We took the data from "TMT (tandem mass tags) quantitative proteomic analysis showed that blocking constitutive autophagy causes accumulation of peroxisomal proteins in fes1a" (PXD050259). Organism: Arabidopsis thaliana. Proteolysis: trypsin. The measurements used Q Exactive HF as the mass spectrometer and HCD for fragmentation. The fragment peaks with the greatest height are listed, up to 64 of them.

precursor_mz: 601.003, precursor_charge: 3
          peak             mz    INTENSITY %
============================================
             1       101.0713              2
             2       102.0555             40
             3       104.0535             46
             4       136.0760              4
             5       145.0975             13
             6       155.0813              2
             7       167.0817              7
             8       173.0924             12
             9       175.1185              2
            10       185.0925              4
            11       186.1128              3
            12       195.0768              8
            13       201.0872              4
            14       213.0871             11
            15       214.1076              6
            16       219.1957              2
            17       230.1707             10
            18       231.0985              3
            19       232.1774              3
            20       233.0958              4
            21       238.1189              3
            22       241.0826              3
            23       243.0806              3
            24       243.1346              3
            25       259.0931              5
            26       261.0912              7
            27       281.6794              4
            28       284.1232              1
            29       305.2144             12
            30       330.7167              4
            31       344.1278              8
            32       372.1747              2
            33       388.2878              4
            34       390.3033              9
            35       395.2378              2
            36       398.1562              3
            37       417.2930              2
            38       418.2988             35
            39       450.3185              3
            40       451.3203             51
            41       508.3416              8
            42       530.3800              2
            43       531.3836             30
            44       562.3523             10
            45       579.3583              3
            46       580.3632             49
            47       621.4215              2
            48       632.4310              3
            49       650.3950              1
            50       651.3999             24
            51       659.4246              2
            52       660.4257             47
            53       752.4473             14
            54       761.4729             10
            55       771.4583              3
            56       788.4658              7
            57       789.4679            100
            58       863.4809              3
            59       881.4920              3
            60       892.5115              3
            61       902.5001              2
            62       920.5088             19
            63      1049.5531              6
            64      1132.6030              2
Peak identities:
ion	m/z
y1 +K[TMTpro]	451.3203
y2 +E	580.3632
y3 +A	651.3999
y4 +T	752.4473
y5 +E	881.4920
b1 +[TMTpro]-I	418.2988
b2 +L	531.3836
b3 +E	660.4257
b4 +E	789.4679
b5 +M	920.5088
b6 +E	1049.5531
y2-H2O	562.3523
y2-H2O++	281.6794
y5-H2O	863.4809
b4-H2O	771.4583
b5-H2O	902.5001
a1	390.3033
a3	632.4310
a4	761.4729
a5	892.5115
TA-CO internal	145.0975
TA-H2O internal	155.0813
TA internal	173.0924
AE internal	201.0872
ET-H2O internal	213.0871
ET internal	231.0985
EM-CO internal	233.0958
EE-H2O internal	241.0826
EM-H2O internal	243.0806
LE internal	243.1346
EE internal	259.0931
EM internal	261.0912
LEE internal	372.1747
imm. E	102.0555
imm. M	104.0535
intact tag	305.2144
Potential peptides:
* [TMTpro]-ILEEMETAEK[TMTpro] (confidence 99%)
Modifications: a TMTpro tag on the N-terminus and a TMTpro tag on K10 | Share of listed intensity explained: 85% | Cleavages seen: 9 of 9 | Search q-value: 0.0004 | Neutral mass: 1799.987 Da | Order not shown by the fragments: none